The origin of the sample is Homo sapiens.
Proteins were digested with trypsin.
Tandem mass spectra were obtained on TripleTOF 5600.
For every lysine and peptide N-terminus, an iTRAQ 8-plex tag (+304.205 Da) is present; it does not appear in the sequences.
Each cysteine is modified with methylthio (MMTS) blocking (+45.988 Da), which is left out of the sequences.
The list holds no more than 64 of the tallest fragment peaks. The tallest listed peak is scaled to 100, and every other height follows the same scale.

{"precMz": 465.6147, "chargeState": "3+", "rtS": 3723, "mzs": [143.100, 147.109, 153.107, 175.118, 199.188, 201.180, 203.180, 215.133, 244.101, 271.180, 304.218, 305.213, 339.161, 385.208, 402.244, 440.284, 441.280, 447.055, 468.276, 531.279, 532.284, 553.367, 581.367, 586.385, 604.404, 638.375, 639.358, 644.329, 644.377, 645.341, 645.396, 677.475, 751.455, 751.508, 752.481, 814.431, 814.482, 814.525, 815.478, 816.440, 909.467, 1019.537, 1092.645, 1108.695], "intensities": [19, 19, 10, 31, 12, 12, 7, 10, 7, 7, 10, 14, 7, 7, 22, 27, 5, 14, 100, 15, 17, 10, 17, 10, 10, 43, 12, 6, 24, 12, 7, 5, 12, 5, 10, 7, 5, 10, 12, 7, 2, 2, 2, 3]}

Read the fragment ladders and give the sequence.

The precursor is at m/z 465.6147, its charge is 3+, and its neutral mass is 1393.822 Da.

y ions: C-terminus first, starting mass water plus a proton (19.018):
y1 175.118: +156.100 = R
y3 402.244: +227.126 = tentatively A + R, or L/I + N, or Q + V, order unknown
y4 531.279: +129.035 = E
y5 644.377: +113.098 = L/I
y7 814.482: +170.105 = tentatively A + V, or G + L/I, order unknown
From the last y ion up to MH+: 580.35 = tentatively L/I + Y, after taking off the terminal +304.21, order unknown

Reading from the N-terminal end, the b series starts at a proton (1.007):
b1 468.276: +467.269 = Y with the terminal +304.21
b2 581.367: +113.091 = L/I
b3 638.375: +57.008 = G
b4 751.455: +113.080 = L/I

Together the steps give YLGLLE[227.126 Da]R, with each open stretch written as its mass. Leu and Ile weigh the same, so both are written L.

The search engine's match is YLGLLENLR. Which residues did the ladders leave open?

227.126 = NL (calculated 227.127)
Total: 1393.824 Da calculated, 1393.822 Da from the precursor.

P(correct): 99%
Explained peaks: y1 at 175.12; y3 at 402.24; y4 at 531.28; y5 at 644.38; y7 at 814.48; b1 at 468.28; b2 at 581.37; b3 at 638.38; b4 at 751.46; y2-NH3 at 271.18; a1 at 440.28; a2 at 553.37; cleaved tag at 305.21